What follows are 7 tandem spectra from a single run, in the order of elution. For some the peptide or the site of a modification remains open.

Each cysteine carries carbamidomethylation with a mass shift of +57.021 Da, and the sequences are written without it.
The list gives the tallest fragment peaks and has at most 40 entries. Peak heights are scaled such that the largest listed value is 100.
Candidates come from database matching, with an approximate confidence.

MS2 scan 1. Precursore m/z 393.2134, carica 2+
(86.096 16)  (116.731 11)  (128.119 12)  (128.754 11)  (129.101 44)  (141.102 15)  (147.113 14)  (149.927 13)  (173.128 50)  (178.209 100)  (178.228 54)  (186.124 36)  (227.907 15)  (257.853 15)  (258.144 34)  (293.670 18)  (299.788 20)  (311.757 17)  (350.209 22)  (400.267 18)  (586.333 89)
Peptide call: no peptide assigned
Precursor neutral mass: 784.412 Da

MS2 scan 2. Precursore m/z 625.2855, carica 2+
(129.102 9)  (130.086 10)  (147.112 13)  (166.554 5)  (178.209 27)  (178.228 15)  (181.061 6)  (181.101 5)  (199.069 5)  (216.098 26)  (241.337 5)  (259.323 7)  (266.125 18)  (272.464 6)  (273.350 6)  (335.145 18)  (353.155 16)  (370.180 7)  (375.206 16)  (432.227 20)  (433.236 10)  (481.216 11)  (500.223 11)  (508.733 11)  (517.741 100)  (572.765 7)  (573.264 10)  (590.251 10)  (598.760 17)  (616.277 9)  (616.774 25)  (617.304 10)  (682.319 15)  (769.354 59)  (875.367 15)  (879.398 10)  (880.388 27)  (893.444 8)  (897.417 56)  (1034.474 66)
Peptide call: unidentified
Precursor neutral mass: 1248.556 Da

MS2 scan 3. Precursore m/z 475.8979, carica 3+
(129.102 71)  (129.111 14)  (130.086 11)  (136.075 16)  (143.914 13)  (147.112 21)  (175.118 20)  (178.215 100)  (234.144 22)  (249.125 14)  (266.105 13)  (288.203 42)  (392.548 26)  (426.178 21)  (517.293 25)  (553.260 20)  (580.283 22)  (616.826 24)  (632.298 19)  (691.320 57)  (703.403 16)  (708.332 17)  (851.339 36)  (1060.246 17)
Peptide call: no confident match
Precursor neutral mass: 1424.672 Da

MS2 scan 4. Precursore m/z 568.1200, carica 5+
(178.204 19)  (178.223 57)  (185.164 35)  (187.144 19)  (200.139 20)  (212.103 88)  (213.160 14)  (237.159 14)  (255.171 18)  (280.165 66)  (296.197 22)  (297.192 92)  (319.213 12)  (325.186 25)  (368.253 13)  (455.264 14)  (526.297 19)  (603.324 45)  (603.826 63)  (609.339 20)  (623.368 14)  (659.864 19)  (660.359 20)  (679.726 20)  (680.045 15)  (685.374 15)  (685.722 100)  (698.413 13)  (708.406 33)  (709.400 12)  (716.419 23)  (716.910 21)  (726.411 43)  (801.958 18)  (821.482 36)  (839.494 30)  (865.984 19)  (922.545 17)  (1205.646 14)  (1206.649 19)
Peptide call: no reliable match
Precursor neutral mass: 2835.564 Da

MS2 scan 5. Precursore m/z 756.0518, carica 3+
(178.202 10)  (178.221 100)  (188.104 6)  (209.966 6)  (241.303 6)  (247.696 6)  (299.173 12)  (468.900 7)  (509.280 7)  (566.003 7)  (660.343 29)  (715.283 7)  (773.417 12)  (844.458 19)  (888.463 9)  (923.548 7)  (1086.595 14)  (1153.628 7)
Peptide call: no confident match
Precursor neutral mass: 2265.134 Da

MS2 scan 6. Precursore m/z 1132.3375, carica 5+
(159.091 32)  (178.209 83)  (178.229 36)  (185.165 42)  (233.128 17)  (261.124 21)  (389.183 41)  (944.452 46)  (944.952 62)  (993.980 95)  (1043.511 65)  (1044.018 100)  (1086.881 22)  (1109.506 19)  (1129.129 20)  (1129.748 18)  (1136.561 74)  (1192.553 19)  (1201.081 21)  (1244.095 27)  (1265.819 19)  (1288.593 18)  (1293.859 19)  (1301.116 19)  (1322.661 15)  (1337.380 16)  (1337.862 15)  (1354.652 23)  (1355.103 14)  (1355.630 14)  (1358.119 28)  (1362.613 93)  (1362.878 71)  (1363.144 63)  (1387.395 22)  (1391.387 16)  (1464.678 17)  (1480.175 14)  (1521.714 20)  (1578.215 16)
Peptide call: unknown
Precursor neutral mass: 5656.651 Da

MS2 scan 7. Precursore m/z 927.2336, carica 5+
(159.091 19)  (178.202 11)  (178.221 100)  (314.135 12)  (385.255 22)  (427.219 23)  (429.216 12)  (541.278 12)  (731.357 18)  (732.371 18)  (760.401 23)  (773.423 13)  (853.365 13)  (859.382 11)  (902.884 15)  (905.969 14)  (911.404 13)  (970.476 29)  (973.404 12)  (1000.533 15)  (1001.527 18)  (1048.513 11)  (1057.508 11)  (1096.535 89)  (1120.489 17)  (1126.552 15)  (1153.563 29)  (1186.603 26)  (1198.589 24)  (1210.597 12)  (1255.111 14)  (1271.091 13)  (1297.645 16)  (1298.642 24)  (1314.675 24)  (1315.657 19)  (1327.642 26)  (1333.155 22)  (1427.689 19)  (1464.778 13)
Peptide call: no confident match
Precursor neutral mass: 4631.132 Da

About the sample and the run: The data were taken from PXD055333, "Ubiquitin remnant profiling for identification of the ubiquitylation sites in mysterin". Organism(s): Homo sapiens. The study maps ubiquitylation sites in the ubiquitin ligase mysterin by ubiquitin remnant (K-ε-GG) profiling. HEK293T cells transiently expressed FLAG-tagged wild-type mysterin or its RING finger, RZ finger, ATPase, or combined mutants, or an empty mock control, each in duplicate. Recorded for this sample: strain: HEK293T; material: cells; genotype: mysterin wild type overexpression; extract: K-ε-GG ubiquitin remnant peptide enrichment. The peptides come from proteins digested with trypsin. The instrument was Orbitrap Fusion Lumos, and the fragmentation method was HCD.